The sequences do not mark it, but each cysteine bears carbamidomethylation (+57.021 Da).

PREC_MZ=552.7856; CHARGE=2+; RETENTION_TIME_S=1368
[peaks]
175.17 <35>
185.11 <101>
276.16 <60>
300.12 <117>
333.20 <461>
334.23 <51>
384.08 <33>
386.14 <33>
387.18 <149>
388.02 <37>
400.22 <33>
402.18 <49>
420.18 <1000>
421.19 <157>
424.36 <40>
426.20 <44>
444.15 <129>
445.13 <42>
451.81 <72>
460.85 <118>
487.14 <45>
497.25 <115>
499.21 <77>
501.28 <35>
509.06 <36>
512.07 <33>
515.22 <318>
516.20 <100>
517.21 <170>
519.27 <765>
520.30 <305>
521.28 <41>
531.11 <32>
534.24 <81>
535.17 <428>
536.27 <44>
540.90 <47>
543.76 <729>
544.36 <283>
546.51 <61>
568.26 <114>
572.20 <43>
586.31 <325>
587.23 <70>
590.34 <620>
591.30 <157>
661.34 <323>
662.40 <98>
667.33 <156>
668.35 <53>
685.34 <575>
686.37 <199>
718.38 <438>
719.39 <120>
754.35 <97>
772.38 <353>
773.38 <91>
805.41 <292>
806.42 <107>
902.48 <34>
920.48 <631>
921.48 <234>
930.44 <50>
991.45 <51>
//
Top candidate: LADSGAAVSGTR, probability 99%
Modified residues: none; Error: -0.4 ppm; Bond coverage: 11 of 11; Observed mass: 1103.557 Da; Specificity: one end was not made by the enzyme
Annotated peaks: 175.17 [y(1) +R]; 276.16 [y(2) +T]; 333.20 [y(3) +G]; 420.18 [y(4) +S]; 519.27 [y(5) +V]; 590.34 [y(6) +A]; 661.34 [y(7) +A]; 718.38 [y(8) +G]; 805.41 [y(9) +S]; 920.48 [y(10) +D]; 460.85 [y(10)++]; 991.45 [y(11) +A]; 185.11 [b(2) +LA]; 300.12 [b(3) +D]; 387.18 [b(4) +S]; 444.15 [b(5) +G]; 515.22 [b(6) +A]; 586.31 [b(7) +A]; 685.34 [b(8) +V]; 772.38 [b(9) +S]; 930.44 [b(11) +GT]; 402.18 [y(4)-H2O]; 501.28 [y(5)-H2O]; 426.20 [b(5)-H2O]; 497.25 [b(6)-H2O]; 568.26 [b(7)-H2O]; 667.33 [b(8)-H2O]; 754.35 [b(9)-H2O]; 543.76 [prec-H2O++]; 388.02 [b(4) isotope]; 421.19 [y(4) isotope]; 445.13 [b(5) isotope]; 516.20 [b(6) isotope]; 520.30 [y(5) isotope]; 587.23 [b(7) isotope]; 591.30 [y(6) isotope]; 662.40 [y(7) isotope]; 686.37 [b(8) isotope]; 719.39 [y(8) isotope]; 773.38 [b(9) isotope]; 806.42 [y(9) isotope]; 921.48 [y(10) isotope]

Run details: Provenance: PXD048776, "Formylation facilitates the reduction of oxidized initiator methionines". The biological material was derived from Escherichia coli. Experimental condition: method: C18 nanoLC, Orbitrap Fusion Lumos, positive mode, DDA CID. Proteolysis: trypsin. Peptide fragmentation: CID. Fragments were measured at unit resolution, so match them within 0.5 m/z.